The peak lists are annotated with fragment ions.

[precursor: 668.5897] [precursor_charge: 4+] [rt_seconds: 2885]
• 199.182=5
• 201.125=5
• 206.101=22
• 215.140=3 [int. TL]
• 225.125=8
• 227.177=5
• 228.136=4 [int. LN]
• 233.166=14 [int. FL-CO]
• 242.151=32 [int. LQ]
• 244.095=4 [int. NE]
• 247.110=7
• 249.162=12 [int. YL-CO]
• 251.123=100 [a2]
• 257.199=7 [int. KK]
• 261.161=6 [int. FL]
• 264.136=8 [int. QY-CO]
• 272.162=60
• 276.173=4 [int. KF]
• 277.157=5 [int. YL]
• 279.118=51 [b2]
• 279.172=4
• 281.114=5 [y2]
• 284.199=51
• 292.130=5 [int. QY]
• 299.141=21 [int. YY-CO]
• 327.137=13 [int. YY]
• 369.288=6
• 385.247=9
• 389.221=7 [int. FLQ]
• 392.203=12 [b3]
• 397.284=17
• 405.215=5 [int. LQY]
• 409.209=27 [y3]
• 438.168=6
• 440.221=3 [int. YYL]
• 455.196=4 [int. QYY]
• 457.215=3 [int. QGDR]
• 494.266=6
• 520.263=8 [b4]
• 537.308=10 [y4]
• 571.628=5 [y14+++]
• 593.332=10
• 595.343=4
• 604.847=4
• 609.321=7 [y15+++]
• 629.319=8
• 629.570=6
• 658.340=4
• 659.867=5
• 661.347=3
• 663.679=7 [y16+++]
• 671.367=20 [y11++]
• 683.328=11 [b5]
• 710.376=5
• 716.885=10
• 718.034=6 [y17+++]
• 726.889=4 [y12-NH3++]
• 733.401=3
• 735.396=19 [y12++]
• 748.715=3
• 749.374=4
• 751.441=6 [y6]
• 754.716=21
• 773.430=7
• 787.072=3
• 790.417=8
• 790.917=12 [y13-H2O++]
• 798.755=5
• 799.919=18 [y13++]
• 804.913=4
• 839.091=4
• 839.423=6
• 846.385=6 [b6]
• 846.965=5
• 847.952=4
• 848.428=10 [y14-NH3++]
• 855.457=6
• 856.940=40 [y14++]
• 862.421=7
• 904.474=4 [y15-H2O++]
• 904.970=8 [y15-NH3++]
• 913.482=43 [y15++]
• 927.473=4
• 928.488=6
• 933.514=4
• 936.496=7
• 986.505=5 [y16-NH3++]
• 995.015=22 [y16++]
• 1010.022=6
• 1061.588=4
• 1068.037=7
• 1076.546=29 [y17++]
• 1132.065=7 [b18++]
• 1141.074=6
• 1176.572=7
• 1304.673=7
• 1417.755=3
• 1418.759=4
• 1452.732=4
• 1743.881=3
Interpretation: MFLQYYLNEQGDRVYTLKKFD (99%)
Formula: C124H183N29O35S
Precursor mass error: +5.4 ppm
Bond coverage: 13 of 20
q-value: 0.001
Measured neutral mass: 2670.330 Da

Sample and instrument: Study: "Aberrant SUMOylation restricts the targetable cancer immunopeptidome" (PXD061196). In terms of species, the sample is from Homo sapiens. Cells lysed in 1% CHAPS; HLA-A/B/C complexes immunopurified with W6/32 antibody, peptides eluted with 1% TFA, C18 desalted; nano-LC-MS/MS data-dependent acquisition on Orbitrap, unspecific Byonic search with netMHCpan binding assignment. The sample: strain: Karpas-1106P; material: cells (cell line); health: primary mediastinal large B-cell lymphoma; extract: HLA class-I bound peptides (W6/32 immunopurification). The samples were not digested with a protease. For these measurements the instrument was Q Exactive and fragmentation was done by HCD.